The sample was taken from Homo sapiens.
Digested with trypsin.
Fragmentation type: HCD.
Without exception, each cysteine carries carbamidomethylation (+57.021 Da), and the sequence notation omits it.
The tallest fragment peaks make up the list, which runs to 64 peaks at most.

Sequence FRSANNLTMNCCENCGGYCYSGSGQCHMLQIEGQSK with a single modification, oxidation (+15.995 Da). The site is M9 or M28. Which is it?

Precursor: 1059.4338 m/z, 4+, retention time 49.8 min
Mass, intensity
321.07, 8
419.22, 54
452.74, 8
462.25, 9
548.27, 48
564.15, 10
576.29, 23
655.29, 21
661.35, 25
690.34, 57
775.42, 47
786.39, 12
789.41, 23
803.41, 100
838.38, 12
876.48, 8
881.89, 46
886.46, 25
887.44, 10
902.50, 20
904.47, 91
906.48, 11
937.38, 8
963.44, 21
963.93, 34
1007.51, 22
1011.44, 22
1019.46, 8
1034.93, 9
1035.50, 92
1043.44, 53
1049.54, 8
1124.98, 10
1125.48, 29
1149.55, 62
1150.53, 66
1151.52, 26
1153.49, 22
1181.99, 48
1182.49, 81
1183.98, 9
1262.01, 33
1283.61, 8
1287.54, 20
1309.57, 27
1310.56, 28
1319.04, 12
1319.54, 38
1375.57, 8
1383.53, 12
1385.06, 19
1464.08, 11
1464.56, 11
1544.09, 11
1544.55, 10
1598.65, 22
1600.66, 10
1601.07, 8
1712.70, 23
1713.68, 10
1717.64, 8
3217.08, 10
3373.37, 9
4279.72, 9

Assigned site M28: FRSANNLTMNCCENCGGYCYSGSGQCHM[+15.9949]LQIEGQSK. The modification must be on M28, not on M9, to fit b9 at 1035.50, y18++ at 1043.44 and b10 at 1149.55.

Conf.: 0.99
Annotated peaks: 321.07: int CC | 419.22: y4 | 452.74: b8++ | 462.25: b4 | 548.27: y5 | 564.15: int NCCE | 576.29: b5 | 655.29: b11++ | 661.35: y6 | 690.34: b6 | 775.42: a7 | 786.39: b7-NH3 | 789.41: y7 | 803.41: b7 | 838.38: y15++ | 876.48: a8 | 881.89: y16++ | 886.46: b8-H2O | 887.44: b8-NH3 | 902.50: y8 | 904.47: b8 | 963.44: y17++ | 963.93: y17++ isotope | 1007.51: a9 | 1011.44: y18-CH4SO++ | 1034.93: y18-NH3++ | 1035.50: b9 | 1043.44: y18++ | 1049.54: y9 | 1124.98: y19++ | 1149.55: b10 | 1153.49: y20++ | 1181.99: y21++ | 1182.49: y21++ isotope | 1262.01: y22++ | 1309.57: b11 | 1310.56: b11 isotope | 1319.04: y23++ | 1319.54: y23++ isotope | 1383.53: y24++ | 1598.65: b13 | 1712.70: b14